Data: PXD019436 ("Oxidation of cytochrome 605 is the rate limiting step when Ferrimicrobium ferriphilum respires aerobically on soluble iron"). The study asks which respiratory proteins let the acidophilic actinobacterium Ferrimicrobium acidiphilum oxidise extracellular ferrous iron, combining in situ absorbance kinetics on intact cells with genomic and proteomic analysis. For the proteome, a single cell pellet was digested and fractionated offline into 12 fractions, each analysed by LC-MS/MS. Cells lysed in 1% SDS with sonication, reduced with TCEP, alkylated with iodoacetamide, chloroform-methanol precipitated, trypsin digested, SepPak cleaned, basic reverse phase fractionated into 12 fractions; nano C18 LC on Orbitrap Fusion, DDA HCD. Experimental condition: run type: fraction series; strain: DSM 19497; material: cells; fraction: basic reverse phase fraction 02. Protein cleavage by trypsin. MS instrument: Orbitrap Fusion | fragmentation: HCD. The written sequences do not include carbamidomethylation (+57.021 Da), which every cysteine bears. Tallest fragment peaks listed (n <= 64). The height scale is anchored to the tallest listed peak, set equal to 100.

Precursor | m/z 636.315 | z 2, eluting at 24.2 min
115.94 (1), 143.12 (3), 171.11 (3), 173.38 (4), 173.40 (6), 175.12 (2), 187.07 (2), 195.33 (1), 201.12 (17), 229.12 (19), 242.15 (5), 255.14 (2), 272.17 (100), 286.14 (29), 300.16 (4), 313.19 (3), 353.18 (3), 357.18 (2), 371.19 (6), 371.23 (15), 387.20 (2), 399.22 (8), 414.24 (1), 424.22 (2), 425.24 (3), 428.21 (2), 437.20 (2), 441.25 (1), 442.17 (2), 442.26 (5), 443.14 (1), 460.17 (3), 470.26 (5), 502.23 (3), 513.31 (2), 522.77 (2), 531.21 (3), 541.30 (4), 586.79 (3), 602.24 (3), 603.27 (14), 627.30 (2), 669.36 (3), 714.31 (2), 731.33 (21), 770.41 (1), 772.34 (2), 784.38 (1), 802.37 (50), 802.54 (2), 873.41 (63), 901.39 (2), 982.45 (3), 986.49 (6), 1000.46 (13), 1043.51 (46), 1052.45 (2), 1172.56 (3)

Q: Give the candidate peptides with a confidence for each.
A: VEGLAAQTDDPR
Match confidence: very high

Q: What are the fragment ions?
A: y1 at 175.12, y2 at 272.17, y3 at 387.20, y4 at 502.23, y5 at 603.27, y6 at 731.33, y7 at 802.37, y8 at 873.41, y8^2 at 437.20, y9 at 986.49, y10 at 1043.51, y11 at 1172.56, y11^2 at 586.79, b2 at 229.12, b3 at 286.14, b4 at 399.22, b5 at 470.26, b6 at 541.30, b7 at 669.36, b8 at 770.41, b10 at 1000.46, y2-NH3 at 255.14, y6-NH3 at 714.31, b10-H2O at 982.45, a2 at 201.12, a4 at 371.23, a5 at 442.26, int. GL-CO at 143.12, int. GL at 171.11, int. EG at 187.07, int. GLA at 242.15, int. EGL at 300.16, int. GLAA at 313.19, int. EGLA at 371.19, int. QTDD at 460.17

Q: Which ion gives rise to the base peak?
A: The ion observed at m/z 272.17 is y2. It represents the last 2 residues (PR), charge 1+.

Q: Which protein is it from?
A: Pyruvate, phosphate dikinase (ppdK, A0A0D8FS54), residues 118 to 129.

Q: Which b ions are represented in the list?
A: b2, b3, b4, b5, b6, b7, b8 and b10.